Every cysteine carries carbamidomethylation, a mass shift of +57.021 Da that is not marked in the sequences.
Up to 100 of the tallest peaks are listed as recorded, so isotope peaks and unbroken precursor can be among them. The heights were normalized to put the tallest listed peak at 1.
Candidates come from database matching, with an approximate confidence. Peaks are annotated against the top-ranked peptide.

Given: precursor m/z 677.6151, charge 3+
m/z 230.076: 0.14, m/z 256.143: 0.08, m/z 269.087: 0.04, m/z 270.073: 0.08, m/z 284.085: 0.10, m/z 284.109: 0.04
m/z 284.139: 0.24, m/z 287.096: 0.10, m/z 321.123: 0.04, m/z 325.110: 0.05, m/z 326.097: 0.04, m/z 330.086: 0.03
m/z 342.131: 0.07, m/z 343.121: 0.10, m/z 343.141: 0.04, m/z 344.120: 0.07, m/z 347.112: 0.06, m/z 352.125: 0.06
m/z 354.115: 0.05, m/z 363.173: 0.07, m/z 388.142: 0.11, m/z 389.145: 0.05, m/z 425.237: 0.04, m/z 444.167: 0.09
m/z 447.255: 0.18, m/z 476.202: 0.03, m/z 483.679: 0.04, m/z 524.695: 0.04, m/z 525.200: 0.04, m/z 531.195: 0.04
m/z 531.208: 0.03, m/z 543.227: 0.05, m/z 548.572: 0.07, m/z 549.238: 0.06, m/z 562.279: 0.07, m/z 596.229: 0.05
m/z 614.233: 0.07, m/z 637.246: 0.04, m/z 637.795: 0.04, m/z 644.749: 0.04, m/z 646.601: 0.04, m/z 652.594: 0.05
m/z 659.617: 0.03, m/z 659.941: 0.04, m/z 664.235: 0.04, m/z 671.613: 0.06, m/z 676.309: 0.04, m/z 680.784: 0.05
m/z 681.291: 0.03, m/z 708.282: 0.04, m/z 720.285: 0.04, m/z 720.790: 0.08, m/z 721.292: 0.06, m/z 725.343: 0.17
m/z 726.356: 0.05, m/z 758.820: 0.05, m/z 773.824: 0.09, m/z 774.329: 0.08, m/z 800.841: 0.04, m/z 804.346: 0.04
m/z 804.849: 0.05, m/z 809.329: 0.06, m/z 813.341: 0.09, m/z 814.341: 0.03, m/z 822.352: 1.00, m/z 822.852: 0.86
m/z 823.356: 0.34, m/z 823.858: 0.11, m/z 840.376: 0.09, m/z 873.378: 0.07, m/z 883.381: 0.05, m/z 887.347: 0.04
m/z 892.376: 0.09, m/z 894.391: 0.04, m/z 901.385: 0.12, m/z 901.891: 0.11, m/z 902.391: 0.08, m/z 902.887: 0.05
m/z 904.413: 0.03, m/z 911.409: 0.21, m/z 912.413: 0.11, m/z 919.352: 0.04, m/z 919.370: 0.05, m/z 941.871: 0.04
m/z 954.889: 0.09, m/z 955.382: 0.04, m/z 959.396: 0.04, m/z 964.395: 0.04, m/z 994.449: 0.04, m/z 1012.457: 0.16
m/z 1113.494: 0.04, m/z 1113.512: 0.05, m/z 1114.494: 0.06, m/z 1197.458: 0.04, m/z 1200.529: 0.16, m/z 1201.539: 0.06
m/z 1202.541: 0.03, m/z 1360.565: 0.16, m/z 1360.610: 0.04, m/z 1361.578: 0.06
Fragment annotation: y14 2+ = 822.352, y14 2+ M+1 = 822.852, y14 2+ M+2 = 823.356, int PW = 284.139, y8 = 911.409, y4 = 447.255, y6 = 725.343, y12 = 1360.565, y11 = 1200.529, y9 = 1012.457, b2 = 230.076, y16 2+ = 901.385, b4 = 388.142, y14 2+ M+3 = 823.858, y16 2+ M+1 = 901.891, y8 M+1 = 912.413, b3 = 287.096, int PWC = 444.167, y13 2+ = 773.824, y14-H2O 2+ = 813.341, y16-H2O 2+ = 892.376, y7 = 840.376, y13 2+ M+1 = 774.329, b3-NH3 = 270.073, y16 2+ M+2 = 902.391, int PW-CO = 256.143, y5 = 562.279, y6 2+ = 363.173, parent-H2O 3+ = 671.613, y11 M+1 = 1201.539, y12 M+1 = 1361.578, b4 M+1 = 389.145, y10 = 1113.512, y12 2+ = 680.784, y16 2+ M+3 = 902.887, int PWCS = 531.195, y9-H2O = 994.449, y8-NH3 = 894.391, b3-H2O = 269.087, y11 M+2 = 1202.541, y12 2+ M+1 = 681.291
Best hit: NDGTPWCSTTADYDKDGK
Assignment confidence: 99%
Modified residues: only the fixed ones
Monoisotopic mass: 2029.8323 Da
Bond coverage: 13 of 17
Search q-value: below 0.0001
Protein's organism: Mus musculus
Measured neutral mass: 2029.823 Da

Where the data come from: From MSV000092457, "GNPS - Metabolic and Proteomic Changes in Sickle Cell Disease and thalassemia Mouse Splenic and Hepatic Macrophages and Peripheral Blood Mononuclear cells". Source species: Mus musculus. Sample conditions: material: spleen macrophages; health: beta-thalassemia; genotype: Hbbth3/+ (heterozygous beta1/beta2 globin deletion). Proteins were subjected to digestion with trypsin. Mass spectrometer used: timsTOF Pro 2.